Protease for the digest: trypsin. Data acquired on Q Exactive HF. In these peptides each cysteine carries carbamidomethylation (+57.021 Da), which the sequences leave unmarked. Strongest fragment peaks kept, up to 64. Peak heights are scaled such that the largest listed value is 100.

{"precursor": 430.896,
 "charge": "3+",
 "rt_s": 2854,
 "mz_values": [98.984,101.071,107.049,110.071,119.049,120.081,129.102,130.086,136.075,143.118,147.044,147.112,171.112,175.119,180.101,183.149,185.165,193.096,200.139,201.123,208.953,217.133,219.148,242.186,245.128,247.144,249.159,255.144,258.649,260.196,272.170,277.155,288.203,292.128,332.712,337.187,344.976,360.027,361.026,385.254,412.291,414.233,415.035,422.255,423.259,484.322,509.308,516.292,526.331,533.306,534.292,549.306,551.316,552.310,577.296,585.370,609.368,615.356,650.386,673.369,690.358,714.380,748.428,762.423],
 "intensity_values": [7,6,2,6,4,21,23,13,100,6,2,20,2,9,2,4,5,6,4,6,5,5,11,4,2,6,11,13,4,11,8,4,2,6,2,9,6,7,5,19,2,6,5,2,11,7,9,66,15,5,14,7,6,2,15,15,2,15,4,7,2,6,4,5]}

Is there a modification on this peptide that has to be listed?
Modifications to report: none.

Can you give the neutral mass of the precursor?
(m/z − 1.00728) × 3 = 1289.666 Da.

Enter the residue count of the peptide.
The peptide has 10 residues.

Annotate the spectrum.
147.112 -> y1 +K; 260.196 -> y2 +L; 423.259 -> y3 +Y; 551.316 -> y4 +Q; 714.380 -> y5 +Y; 242.186 -> b2 +KL; 414.233 -> b4 +DG; 577.296 -> b5 +Y; 129.102 -> y1-18; 130.086 -> y1-17; 533.306 -> y4-18; 534.292 -> y4-17; 549.306 -> a5; 101.071 -> Imm-Q; 136.075 -> Imm-Y

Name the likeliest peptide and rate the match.
KLDGYYQYLK (very strong, 99%)
Probable second peptide in the scan: KLAVNM[Oxidation]VPFPR/3 at m/z 429.91, with 175.119 -> y1; 272.170 -> y2; 412.291 -> b4; 516.292 -> y4; 526.331 -> b5; 615.356 -> y5; 673.369 -> b6